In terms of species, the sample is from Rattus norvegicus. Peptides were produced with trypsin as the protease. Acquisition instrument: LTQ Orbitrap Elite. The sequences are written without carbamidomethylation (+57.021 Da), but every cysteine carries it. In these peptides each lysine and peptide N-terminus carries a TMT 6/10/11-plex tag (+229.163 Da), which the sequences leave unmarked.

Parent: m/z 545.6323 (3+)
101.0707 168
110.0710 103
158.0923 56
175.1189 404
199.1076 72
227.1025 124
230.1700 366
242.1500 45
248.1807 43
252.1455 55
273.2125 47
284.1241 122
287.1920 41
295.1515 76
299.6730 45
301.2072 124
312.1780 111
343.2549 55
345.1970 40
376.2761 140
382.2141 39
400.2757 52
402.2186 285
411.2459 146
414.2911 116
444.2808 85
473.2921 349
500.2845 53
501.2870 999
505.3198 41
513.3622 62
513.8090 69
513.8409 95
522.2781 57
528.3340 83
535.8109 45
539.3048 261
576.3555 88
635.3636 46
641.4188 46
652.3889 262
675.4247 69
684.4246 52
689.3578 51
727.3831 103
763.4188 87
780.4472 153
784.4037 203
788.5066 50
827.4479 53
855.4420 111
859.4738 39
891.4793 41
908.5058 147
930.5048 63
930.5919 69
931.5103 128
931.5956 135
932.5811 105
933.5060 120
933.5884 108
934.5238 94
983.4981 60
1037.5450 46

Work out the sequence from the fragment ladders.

The precursor appears at m/z 545.6323 with charge 3+; its neutral mass is 1633.875 Da.

The y series goes from the C-terminus, and its starting value is water plus a proton (19.018):
y1 175.1189: +156.1011 = R
y2 312.1780: +137.0591 = H
y3 411.2459: +99.0679 = V
y4 539.3048: +128.0589 = Q
y5 652.3889: +113.0841 = L/I
y6 780.4472: +128.0583 = Q
y? 908.5058: +128.0586 = a gap consistent with Q, or A + G
y? 1037.5450: +129.0392 = E
Remaining mass between the last y ion and MH+: 597.34 = a gap, not read here

b ions: N-terminus first, starting mass one proton (1.007):
b1 345.1970: +344.1897 = D with the terminal +229.16
b2 402.2186: +57.0216 = G
b3 501.2870: +99.0684 = V
b5 727.3831: +226.0961 = a gap consistent with E + P
b6 784.4037: +57.0206 = G
b7 855.4420: +71.0383 = A
b8 983.4981: +128.0561 = Q

The complement of y 1037.5450 lies 97.06 from b 501.2870: P

Matched peptide: DGVPEGAQLQVHR. Calculated mass: 1633.874 Da. Telling L from I takes more than these masses.

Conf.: almost certain, 99%
Peaks accounted for:
175.1189 y1
312.1780 y2
411.2459 y3
539.3048 y4
652.3889 y5
780.4472 y6
908.5058 y8
1037.5450 y9
345.1970 b1
402.2186 b2
501.2870 b3
727.3831 b5
784.4037 b6
855.4420 b7
983.4981 b8
158.0923 y1-NH3
295.1515 y2-NH3
522.2781 y4-NH3
635.3636 y5-NH3
763.4188 y6-NH3
382.2141 y6-NH3++
891.4793 y8-NH3
473.2921 a3
827.4479 a7
199.1076 internal PE-CO
227.1025 internal PE
242.1500 internal QL
284.1241 internal PEG
101.0707 imm(Q)
110.0710 imm(H)
230.1700 whole tag